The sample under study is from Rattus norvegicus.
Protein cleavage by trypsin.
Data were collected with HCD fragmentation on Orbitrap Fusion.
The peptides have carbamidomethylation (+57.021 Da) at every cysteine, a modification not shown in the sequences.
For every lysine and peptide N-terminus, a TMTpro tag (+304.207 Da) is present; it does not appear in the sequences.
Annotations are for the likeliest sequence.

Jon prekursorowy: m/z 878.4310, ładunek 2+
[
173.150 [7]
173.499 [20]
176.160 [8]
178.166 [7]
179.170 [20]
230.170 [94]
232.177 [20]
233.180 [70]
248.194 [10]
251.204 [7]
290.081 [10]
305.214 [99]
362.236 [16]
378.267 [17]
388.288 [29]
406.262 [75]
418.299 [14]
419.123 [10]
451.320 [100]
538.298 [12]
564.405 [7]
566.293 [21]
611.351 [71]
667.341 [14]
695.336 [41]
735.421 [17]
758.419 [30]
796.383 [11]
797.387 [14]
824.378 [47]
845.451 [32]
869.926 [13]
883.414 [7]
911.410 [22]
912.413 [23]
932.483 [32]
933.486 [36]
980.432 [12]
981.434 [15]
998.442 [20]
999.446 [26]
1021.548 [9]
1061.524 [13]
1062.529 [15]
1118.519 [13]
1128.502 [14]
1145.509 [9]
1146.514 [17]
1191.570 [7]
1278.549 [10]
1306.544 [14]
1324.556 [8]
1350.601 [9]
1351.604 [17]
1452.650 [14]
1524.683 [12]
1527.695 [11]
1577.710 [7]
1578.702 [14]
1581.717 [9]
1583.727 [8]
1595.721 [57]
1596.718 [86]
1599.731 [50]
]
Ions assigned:
305.214,tag ion
378.267,a1
406.262,b1
419.123,internal CEE
451.320,y1
538.298,a2
566.293,b2
611.351,y2
667.341,a3
695.336,b3
758.419,y3
796.383,a4
824.378,b4
845.451,y4
869.926,p-NH3(2+)
883.414,a5
911.410,b5
912.413,b5 13C
932.483,y5
933.486,y5 13C
980.432,b6-H2O
998.442,b6
1061.524,y6
1062.529,y6 13C
1145.509,b7
1350.601,y8
Ranked matches: {"TCEESSFCK": "confident"}
Precursor mass error: +0.6 ppm | Explained intensity: 50% | Measured neutral mass: 1754.847 Da | Order not fixed by the main ion series: none